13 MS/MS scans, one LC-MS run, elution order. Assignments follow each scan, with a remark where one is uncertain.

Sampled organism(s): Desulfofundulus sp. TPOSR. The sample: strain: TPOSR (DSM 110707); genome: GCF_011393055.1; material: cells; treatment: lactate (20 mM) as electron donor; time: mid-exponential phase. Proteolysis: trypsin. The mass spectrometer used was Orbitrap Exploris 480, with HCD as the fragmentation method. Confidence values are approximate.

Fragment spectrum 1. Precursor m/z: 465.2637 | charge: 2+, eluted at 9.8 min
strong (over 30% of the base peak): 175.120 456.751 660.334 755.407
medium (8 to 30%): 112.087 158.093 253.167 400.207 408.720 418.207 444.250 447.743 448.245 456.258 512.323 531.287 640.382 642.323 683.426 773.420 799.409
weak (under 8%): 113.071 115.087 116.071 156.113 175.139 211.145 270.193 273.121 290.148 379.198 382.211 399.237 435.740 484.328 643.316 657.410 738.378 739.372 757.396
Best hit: LRELQDR, 0.95
Chemical formula: C38H68N14O13
Calculated monoisotopic mass: 928.5090 Da
Mass error: +4.1 ppm
Intensity explained: 81%
Cleavages seen: 6 of 6
Precursor neutral mass: 928.513 Da
Residues the ladder does not order: none
Peak assignments:
112.087  R-NH3 immonium
158.093  y1-NH3
175.120  y1
253.167  b2-NH3
270.193  b2
273.121  y2-NH3
290.148  y2
382.211  b3-NH3
399.237  b3
400.207  y6-NH3^2
408.720  y6^2
418.207  y3
456.258  parent-H2O^2
456.751  parent-NH3^2
484.328  a4
512.323  b4
531.287  y4
640.382  b5
642.323  y5-H2O
660.334  y5
738.378  b6-NH3
755.407  b6
799.409  y6-NH3

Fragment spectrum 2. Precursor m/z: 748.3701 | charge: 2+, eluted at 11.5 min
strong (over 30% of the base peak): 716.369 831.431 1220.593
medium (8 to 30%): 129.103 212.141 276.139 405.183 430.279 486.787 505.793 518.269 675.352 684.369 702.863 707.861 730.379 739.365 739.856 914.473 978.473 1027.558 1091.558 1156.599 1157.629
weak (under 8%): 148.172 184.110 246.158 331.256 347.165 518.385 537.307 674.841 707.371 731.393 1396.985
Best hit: M(+15.99)KELM(+15.99)TGNEAIAR, 0.99
Chemical formula: C60H106N18O22S2
Calculated monoisotopic mass: 1494.7170 Da
Mass error: +5.7 ppm
Intensity explained: 72%
Cleavages seen: 8 of 12
Precursor neutral mass: 1494.726 Da
Residues the ladder does not order: G7-E9, A10-I11, A12-R13
Peak assignments:
212.141  b2-CH4SO
246.158  y2
276.139  b2
405.183  b3
430.279  y4
518.269  b4
674.841  y12^2
716.369  parent-CH4SO^2
730.379  y7
739.365  parent-H2O^2
739.856  parent-NH3^2
831.431  y8
914.473  y9-CH4SO
978.473  y9
1027.558  y10-CH4SO
1091.558  y10
1156.599  y11-CH4SO
1220.593  y11

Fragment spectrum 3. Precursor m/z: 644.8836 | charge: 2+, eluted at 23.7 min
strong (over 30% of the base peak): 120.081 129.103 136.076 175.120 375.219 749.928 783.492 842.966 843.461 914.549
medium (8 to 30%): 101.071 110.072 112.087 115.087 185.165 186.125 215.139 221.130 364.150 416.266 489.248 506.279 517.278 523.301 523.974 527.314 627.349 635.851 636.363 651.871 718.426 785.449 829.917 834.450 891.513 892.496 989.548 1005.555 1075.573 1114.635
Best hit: FARPVLVPYAR, 0.60
Precursor neutral mass: 1287.753 Da
Peak assignments:
112.087  R-NH3 immonium
120.081  F immonium
136.076  Y immonium
175.120  y1
375.219  b3
489.248  y4-NH3
506.279  y4
527.314  y9-NH3^2
636.363  parent-NH3^2
718.426  y6
783.492  b7
914.549  y8
1114.635  b10

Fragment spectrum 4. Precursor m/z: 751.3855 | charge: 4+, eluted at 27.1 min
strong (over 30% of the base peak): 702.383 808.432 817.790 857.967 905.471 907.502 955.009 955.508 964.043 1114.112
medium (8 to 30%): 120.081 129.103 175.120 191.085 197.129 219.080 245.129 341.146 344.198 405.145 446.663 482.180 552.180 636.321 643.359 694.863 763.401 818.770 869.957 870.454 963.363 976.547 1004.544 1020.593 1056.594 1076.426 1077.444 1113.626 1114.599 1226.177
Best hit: M(+15.99)AGEM(+15.99)PQDAIIVVNLSGRGDKDVQTVAR, 0.90
Chemical formula: C124H212N38O44S2
Calculated monoisotopic mass: 3001.4961 Da
Mass error: +5.6 ppm
Intensity explained: 54%
Cleavages seen: 11 of 27
Precursor neutral mass: 3001.513 Da
Residues the ladder does not order: M1-A2, G3-E4, P6-Q7, D8-A9, N14-L15, S16-A27
Peak assignments:
175.120  y1
191.085  a2
219.080  b2
341.146  b4-CH4SO
405.145  b4
552.180  b5
694.863  y13^2
808.432  y15^2
817.790  y23^3
857.967  y16^2
907.502  y17^2
963.363  b9
964.043  y18^2
1020.593  y19^2
1113.626  y21^2
1226.177  y23^2

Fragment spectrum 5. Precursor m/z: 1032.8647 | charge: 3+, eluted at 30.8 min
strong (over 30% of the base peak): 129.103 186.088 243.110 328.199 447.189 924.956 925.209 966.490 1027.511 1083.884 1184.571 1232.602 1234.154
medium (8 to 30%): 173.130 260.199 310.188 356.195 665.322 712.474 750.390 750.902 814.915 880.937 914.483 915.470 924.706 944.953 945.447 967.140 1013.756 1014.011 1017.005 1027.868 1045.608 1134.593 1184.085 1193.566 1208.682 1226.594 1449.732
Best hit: SLGPFEPHRLHLDEMEYTTMPQVLKK, 0.60
Precursor neutral mass: 3095.572 Da
Peak assignments:
129.103  y1-H2O
173.130  a2
712.474  y6
750.390  b13^2
814.915  b14^2
944.953  b16^2
945.447  b16^2 iso1
1045.608  y9
1134.593  b10
1208.682  y10

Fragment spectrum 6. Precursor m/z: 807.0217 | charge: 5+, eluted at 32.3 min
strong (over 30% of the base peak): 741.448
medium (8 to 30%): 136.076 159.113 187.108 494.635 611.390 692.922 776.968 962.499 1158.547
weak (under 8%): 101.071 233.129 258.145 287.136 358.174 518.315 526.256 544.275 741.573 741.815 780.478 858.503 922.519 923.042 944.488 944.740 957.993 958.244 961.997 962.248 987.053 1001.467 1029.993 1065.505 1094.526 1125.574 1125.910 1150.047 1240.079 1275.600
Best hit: SVATNALGEDYM(+15.99)KTHPDVLEQYAPYGLTK(+42.01)PIPANLR, 0.90
Chemical formula: C180H280N46O57S
Calculated monoisotopic mass: 4030.0146 Da
Mass error: +14.2 ppm
Intensity explained: 37%
Cleavages seen: 10 of 35
Precursor neutral mass: 4030.072 Da
Residues the ladder does not order: S1-V2, T4-A6, G8-L19, P24-K29, P30-R36
Peak assignments:
101.071  Q immonium
136.076  Y immonium
159.113  a2
187.108  b2
258.145  b3
287.136  internal ATN
358.174  internal ATNA
526.256  b6-H2O
544.275  b6
780.478  y7
922.519  y16^2
1029.993  b19^2
1094.526  b20^2
1125.574  y29^3
1125.910  y29^3 iso1
1150.047  b21-NH3^2
1158.547  b21^2
1240.079  b22^2
1275.600  b23^2

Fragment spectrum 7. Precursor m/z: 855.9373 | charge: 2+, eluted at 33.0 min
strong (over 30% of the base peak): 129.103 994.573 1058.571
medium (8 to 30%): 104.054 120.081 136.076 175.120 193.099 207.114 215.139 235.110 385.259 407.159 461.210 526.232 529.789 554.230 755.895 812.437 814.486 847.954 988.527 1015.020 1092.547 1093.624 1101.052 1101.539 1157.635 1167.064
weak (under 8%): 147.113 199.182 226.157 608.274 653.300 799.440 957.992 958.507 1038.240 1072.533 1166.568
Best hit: GYADFVPM(+15.99)GASTIPLR, 0.90
Chemical formula: C77H119N19O23S
Calculated monoisotopic mass: 1709.8447 Da
Mass error: +9.0 ppm
Intensity explained: 60%
Cleavages seen: 6 of 15
Precursor neutral mass: 1709.860 Da
Residues the ladder does not order: G1-D4, P7-M8, G9-I13, P14-L15
Peak assignments:
104.054  M immonium
120.081  F immonium
136.076  Y immonium
175.120  y1
193.099  a2
207.114  internal YA-CO
215.139  internal TI
235.110  internal YA
385.259  y3
407.159  b4
526.232  a5
529.789  y10^2
554.230  b5
653.300  b6
814.486  y8
994.573  y10-CH4SO
1058.571  y10
1157.635  y11

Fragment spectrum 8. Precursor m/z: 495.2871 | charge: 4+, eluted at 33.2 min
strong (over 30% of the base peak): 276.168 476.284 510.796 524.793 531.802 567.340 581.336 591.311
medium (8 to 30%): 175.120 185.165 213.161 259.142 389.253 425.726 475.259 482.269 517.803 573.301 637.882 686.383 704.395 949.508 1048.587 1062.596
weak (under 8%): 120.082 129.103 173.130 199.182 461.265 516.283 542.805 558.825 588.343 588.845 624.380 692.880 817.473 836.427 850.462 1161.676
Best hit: LVEHKQDVVILLDSITR, 0.90
Chemical formula: C88H152N24O27
Calculated monoisotopic mass: 1977.1259 Da
Mass error: -3.3 ppm
Intensity explained: 69%
Cleavages seen: 11 of 16
Precursor neutral mass: 1977.119 Da
Residues the ladder does not order: L1-V2, E3-D7
Peak assignments:
175.120  y1
185.165  a2
213.161  b2
259.142  y2-NH3
276.168  y2
389.253  y3
425.726  b7^2
475.259  b8^2
476.284  y4
516.283  b9-NH3^2
524.793  b9^2
573.301  y5-H2O
581.336  b10^2
591.311  y5
637.882  b11^2
704.395  y6
817.473  y7
949.508  b8
1048.587  b9
1161.676  b10

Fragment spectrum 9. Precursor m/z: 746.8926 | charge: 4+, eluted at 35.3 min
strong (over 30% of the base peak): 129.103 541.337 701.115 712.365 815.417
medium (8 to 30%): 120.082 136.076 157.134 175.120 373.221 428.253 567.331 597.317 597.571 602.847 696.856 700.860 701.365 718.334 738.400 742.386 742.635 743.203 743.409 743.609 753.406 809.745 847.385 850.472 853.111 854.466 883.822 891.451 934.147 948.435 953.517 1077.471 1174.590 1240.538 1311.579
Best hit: no confident match
Precursor neutral mass: 2983.541 Da

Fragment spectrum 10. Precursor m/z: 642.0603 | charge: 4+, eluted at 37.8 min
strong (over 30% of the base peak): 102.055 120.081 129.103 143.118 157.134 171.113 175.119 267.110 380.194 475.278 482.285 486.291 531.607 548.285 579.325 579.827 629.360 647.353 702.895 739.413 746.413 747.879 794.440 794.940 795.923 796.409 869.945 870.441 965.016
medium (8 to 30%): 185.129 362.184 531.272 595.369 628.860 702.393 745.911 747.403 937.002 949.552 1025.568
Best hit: unassigned
Precursor neutral mass: 2564.212 Da

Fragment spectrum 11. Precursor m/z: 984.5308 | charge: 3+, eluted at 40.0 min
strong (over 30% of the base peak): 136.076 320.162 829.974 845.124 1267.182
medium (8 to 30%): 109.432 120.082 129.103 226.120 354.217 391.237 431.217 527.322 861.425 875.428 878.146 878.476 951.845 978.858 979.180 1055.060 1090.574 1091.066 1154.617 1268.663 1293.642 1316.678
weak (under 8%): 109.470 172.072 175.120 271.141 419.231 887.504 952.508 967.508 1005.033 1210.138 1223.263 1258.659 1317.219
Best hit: VGYVPQKATSFDVRFPATVEEVVLSGR, 0.90
Chemical formula: C134H211N35O40
Calculated monoisotopic mass: 2950.5553 Da
Mass error: +5.2 ppm
Intensity explained: 70%
Cleavages seen: 8 of 26
Precursor neutral mass: 2950.571 Da
Residues the ladder does not order: V1-Y3, P5-Q6, T9-D12, V13-L24, S25-G26
Peak assignments:
120.082  F immonium
129.103  a2
136.076  Y immonium
175.120  y1
226.120  internal PQ
320.162  b3
354.217  internal PQK
391.237  a4
419.231  b4
829.974  y15^2
878.146  y24^3
878.476  y16-H2O^2
952.508  y17-NH3^2
978.858  parent-NH3^3
1055.060  y19^2
1090.574  y20^2
1091.066  y20^2 iso1
1154.617  y21^2
1210.138  y22-NH3^2
1258.659  y23-NH3^2
1267.182  y23^2
1293.642  b12
1317.219  b24^2

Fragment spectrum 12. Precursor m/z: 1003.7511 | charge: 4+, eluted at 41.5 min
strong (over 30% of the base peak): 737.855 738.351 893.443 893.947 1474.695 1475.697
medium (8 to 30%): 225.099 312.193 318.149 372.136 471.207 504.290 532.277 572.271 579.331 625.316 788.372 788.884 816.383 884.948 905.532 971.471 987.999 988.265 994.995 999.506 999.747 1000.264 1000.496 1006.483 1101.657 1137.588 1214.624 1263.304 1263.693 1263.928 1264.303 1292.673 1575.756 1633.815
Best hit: SHM(+15.99)VMPHGIHATISDLVTQAHVGMDNDPVNLVFSAVR, 0.90
Chemical formula: C173H275N51O53S3
Calculated monoisotopic mass: 4010.9553 Da
Mass error: +5.0 ppm
Intensity explained: 19%
Cleavages seen: 11 of 36
Precursor neutral mass: 4010.975 Da
Residues the ladder does not order: S1-H2, P6-I9, A11-I13, S14-V22, G23-D27, P28-V29, N30-V32, F33-R37
Peak assignments:
225.099  b2
372.136  b3
471.207  b4
572.271  b10^2
579.331  y5
905.532  y8
999.506  parent-NH3^4
1006.483  b9
1101.657  y10
1137.588  y32^3
1263.304  y35^3
1292.673  y24^2
1633.815  y15

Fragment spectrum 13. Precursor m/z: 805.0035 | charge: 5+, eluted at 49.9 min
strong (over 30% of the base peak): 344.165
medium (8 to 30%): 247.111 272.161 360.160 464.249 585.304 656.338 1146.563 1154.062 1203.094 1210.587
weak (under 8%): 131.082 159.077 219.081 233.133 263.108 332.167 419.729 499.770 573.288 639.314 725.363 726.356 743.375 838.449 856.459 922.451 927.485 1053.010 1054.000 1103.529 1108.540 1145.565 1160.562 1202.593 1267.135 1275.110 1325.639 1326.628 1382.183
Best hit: SALQNAASIAAM(+15.99)ILTTETLVAEKPEKEKDTGM(+15.99)GGGMPPM, 0.35; SALQNAASIAAM(+15.99)ILTTETLVAEKPEKEKDTGMGGGM(+15.99)PPM, 0.30; SALQNAASIAAM(+15.99)ILTTETLVAEKPEKEKDTGMGGGMPPM(+15.99), 0.20
Precursor neutral mass: 4019.981 Da
Peak assignments, taking the likeliest candidate:
131.082  a2
159.077  b2
219.081  internal AM(+15.99)
247.111  y2
272.161  b3
332.167  internal AM(+15.99)I
344.165  y3
585.304  b6
639.314  b7-NH3
656.338  b7
725.363  b8-H2O
726.356  b8-NH3
743.375  b8
838.449  b9-H2O
856.459  b9
927.485  b10
1053.010  y20^2
1145.565  b12
1146.563  b12 iso1
1275.110  y24^2
1325.639  y25^2
1382.183  y26^2